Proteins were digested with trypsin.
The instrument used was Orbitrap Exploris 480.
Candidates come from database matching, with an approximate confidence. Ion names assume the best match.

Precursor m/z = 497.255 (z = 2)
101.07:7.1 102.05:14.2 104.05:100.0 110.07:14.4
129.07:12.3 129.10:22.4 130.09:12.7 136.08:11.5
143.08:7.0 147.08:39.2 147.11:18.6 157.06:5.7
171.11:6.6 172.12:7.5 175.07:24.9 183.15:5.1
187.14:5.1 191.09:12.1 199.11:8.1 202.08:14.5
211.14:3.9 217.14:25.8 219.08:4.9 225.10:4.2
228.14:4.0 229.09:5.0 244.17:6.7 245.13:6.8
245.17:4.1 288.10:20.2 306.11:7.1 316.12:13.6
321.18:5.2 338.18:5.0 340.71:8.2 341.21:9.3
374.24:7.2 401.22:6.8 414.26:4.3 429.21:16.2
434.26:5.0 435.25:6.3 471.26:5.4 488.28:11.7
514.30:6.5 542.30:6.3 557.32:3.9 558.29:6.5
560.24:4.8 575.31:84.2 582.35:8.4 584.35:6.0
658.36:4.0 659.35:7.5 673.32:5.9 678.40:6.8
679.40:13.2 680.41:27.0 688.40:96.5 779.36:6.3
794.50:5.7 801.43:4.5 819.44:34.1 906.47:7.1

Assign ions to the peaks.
{"y1": 147.11, "y3": 374.24, "y4": 488.28, "y5": 575.31, "y6": 688.40, "y7": 819.44, "y8": 906.47, "b2": 175.07, "b3": 306.11, "y1-H2O": 129.10, "y1-NH3": 130.09, "y4-NH3": 471.26, "y5-NH3": 558.29, "y7-H2O": 801.43, "y7-H2O++": 401.22, "b2-H2O": 157.06, "b3-H2O": 288.10, "a2": 147.08, "internal SM-CO": 191.09, "internal SN": 202.08, "internal ML-CO": 217.14, "internal SM": 219.08, "internal NN": 229.09, "internal ML": 245.13, "internal SNN": 316.12, "internal LSNN": 429.21, "imm(M)": 104.05}

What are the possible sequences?
SSMLSNNIK, probability 99%

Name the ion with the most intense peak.
It is imm(M) at m/z 104.05: the immonium ion of methionine.